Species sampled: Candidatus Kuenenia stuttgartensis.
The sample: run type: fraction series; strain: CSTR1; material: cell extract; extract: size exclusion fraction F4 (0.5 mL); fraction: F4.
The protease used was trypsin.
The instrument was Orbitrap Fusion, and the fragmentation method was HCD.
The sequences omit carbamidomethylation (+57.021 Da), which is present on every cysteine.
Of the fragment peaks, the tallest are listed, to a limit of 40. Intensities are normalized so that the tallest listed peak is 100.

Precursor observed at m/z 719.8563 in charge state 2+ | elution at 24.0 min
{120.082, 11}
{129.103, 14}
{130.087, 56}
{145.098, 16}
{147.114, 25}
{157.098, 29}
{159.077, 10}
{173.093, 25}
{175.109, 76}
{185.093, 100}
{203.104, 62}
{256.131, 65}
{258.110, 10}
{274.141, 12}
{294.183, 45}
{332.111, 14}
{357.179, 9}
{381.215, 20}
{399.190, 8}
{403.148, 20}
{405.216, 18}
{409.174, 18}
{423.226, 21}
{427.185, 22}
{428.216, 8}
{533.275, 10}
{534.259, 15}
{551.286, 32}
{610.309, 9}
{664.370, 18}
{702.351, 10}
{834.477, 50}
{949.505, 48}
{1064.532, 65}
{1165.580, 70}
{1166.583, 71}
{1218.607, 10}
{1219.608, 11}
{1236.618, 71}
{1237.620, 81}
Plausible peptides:
  TTATDDIGLQEFK - 0.99
Modifications: none; Molecular formula: C62H99N15O24; Calculated monoisotopic mass: 1437.6987 Da; Error: -0.5 ppm; Matched intensity: 90%; Bonds covered: 10 of 12; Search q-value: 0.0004; Protein match: Cytochrome c family protein (KsCSTR_29640, Q1Q5N8); Protein positions: 346-358; Species: Kuenenia stuttgartiensis; Precursor neutral mass: 1437.698 Da
Marked peaks: 185.093 [b2-H2O+], 1237.620 [y11+ isotope], 175.109 [a2+], 1166.583 [y10+ isotope], 1236.618 [y11+], 1165.580 [y10+], 256.131 [b3-H2O+], 1064.532 [y9+], 203.104 [b2+], 130.087 [y1-NH3+], 834.477 [y7+], 949.505 [y8+], 294.183 [y2+], 551.286 [y4+], 147.114 [y1+], 173.093 [int(TA)], 423.226 [y3+], 403.148 [int(ATDD)], 405.216 [y3-H2O+], 664.370 [y5+], 145.098 [int(TA-CO)], 534.259 [y4-NH3+], 129.103 [y1-H2O+], 332.111 [int(TDD)], 274.141 [b3+], 1219.608 [y11-H2O+ isotope], 120.082 [imm(F)], 533.275 [y4-H2O+], 1218.607 [y11-H2O+], 258.110 [int(QE)], 357.179 [b4-H2O+], 428.216 [int(GLQE)]